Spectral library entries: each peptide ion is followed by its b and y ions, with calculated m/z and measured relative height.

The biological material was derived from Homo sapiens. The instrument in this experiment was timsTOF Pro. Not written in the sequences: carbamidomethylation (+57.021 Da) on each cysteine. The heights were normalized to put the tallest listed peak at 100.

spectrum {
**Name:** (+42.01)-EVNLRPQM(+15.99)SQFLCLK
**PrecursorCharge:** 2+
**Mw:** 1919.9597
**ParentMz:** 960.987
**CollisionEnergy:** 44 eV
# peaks
260.197|74 = y2
420.228|100 = y3
498.256|50 = b4
895.471|47 = y7
1026.504|83 = b8
1170.565|30 = y9
}

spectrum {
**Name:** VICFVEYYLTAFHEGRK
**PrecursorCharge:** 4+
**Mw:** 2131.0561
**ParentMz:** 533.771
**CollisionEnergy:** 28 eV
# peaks
313.672|9 = y5++
373.190|35 = b3
422.725|62 = y7++
473.249|48 = y8++
489.278|45 = y4
520.259|48 = b4
529.791|100 = y9++
611.322|24 = y10++
619.327|39 = b5
626.337|66 = y5
692.854|40 = y11++
748.370|34 = b6
773.405|56 = y6
806.910|42 = y13++
844.442|19 = y7
945.490|9 = y8
}

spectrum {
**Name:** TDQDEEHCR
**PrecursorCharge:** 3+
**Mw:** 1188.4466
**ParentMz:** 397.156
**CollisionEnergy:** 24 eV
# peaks
236.608|40 = y3++
335.150|56 = y2
345.140|38 = b3
365.650|45 = y5++
423.164|45 = y6++
472.209|100 = y3
544.707|50 = y8++
601.251|36 = y4
730.294|45 = y5
845.321|37 = y6
855.312|25 = b7
}

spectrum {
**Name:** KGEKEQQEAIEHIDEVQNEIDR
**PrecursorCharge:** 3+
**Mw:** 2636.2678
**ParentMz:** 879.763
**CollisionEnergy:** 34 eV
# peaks
443.261|79 = b4
571.296|35 = b10++
572.304|100 = b5
615.802|65 = y10++
635.817|80 = b11++
646.315|22 = y5
684.331|29 = y11++
700.362|27 = b6
704.347|89 = b12++
748.852|48 = y12++
760.889|54 = b13++
774.374|43 = y6
818.402|11 = b14++
840.913|26 = y14++
873.442|43 = y7
882.924|44 = b15++
932.458|61 = b16++
1002.485|49 = y8
1033.493|56 = y17++
1053.509|47 = b18++
1117.512|11 = y9
1141.585|25 = b10
1174.572|64 = b20++
1230.596|38 = y10
1232.085|51 = b21++
1255.094|49 = y21++
1270.627|13 = b11
}

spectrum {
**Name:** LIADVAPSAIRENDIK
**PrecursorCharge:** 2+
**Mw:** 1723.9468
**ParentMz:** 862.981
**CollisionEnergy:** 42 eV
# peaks
227.175|83 = b2
260.197|92 = y2
298.213|100 = b3
375.224|17 = y3
413.239|83 = b4
489.267|94 = y4
512.308|75 = b5
583.345|54 = b6
618.309|36 = y5
680.398|36 = b7
767.430|8 = b8
774.410|37 = y6
838.467|10 = b9
887.495|39 = y7
951.551|37 = b10
958.532|26 = y8
1045.564|46 = y9
1142.616|63 = y10
1213.654|77 = y11
1312.722|18 = y12
1427.749|9 = y13
1465.765|19 = b14
1498.786|9 = y14
}

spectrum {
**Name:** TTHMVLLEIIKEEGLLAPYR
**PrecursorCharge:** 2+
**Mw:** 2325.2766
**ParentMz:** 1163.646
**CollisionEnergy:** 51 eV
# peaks
340.162|46 = b3
435.235|78 = y3
471.202|24 = b4
506.272|100 = y4
570.270|80 = b5
619.356|58 = y5
683.354|93 = b6
732.440|78 = y6
789.462|85 = y7
796.439|98 = b7
918.504|19 = y8
925.481|98 = b8
1038.565|19 = b9
1047.547|80 = y9
1151.649|37 = b10
1175.642|39 = y10
1279.744|19 = b11
1288.726|19 = y11
}

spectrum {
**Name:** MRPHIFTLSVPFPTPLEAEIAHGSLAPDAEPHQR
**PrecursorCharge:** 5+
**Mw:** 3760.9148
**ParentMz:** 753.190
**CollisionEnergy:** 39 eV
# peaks
303.178|17 = y2
385.202|5 = b3
391.710|43 = b6++
440.236|12 = y3
442.234|65 = b7++
475.228|61 = y8++
498.776|42 = b8++
510.746|11 = y9++
522.261|49 = b4
537.289|100 = y4
542.292|27 = b9++
567.289|26 = y10++
591.826|9 = b10++
610.805|12 = y11++
635.345|40 = b5
640.353|22 = b11++
666.332|20 = y5
707.845|30 = y13++
713.887|18 = b12++
737.369|30 = y6
743.363|19 = y14++
782.413|11 = b6
852.396|19 = y7
861.463|4 = b15++
864.427|7 = y16++
883.461|35 = b7
899.945|26 = y17++
949.449|48 = y8
964.466|5 = y18++
1020.486|15 = y9
1021.008|19 = y19++
1069.535|37 = y20++
1083.577|45 = b9
1120.059|27 = y21++
1133.570|4 = y10
1168.585|31 = y22++
1182.645|22 = b10
1220.602|25 = y11
1277.623|12 = y12
1485.719|23 = y14
}

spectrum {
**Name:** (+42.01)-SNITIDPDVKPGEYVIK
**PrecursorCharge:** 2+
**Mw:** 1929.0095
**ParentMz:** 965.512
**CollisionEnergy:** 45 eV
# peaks
244.093|25 = b2
260.197|22 = y2
357.177|70 = b3
359.265|15 = y3
458.225|100 = b4
522.329|32 = y4
571.309|21 = b5
651.371|7 = y5
686.336|15 = b6
805.445|18 = y7
933.540|4 = y8
997.484|4 = b9
1032.609|19 = y9
1125.579|12 = b10
1147.636|7 = y10
1244.688|22 = y11
1359.715|3 = y12
1472.800|3 = y13
}